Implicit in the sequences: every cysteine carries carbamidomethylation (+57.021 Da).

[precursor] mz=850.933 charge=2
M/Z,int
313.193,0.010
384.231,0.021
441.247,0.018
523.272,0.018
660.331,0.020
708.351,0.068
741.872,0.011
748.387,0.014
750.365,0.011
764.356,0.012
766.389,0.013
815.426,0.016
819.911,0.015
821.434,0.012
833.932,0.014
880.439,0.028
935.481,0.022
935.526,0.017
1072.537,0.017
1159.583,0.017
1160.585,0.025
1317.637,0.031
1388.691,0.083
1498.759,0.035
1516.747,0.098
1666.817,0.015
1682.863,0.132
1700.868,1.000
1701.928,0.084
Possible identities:
* ALQAGTSHNLGQNFSR - very high
Intensity explained: 83%; Backbone bonds with an ion: 11 of 15; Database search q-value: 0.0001; Neutral mass: 1699.851 Da
Fragment annotation:
m/z 313.193: b3
m/z 384.231: b4
m/z 441.247: b5
m/z 523.272: y4
m/z 708.351: y6
m/z 748.387: b8-H2O
m/z 750.365: y14-NH3^2+
m/z 766.389: b8
m/z 815.426: y15^2+
m/z 821.434: y7
m/z 880.439: b9
m/z 935.481: y8
m/z 1072.537: y9
m/z 1159.583: y10
m/z 1160.585: b12-H2O
m/z 1317.637: y12
m/z 1388.691: y13
m/z 1498.759: y14-H2O
m/z 1516.747: y14
m/z 1700.868: parent

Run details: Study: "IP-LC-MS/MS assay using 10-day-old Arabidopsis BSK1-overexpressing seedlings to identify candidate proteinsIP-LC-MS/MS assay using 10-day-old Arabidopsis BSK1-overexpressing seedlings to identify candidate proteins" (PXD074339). Source organism: Arabidopsis thaliana. Sample conditions: material: seedlings; time: 10 days; extract: anti-GFP immunoprecipitation. The peptides come from proteins digested with trypsin. Run on timsTOF Pro, fragmented with CID.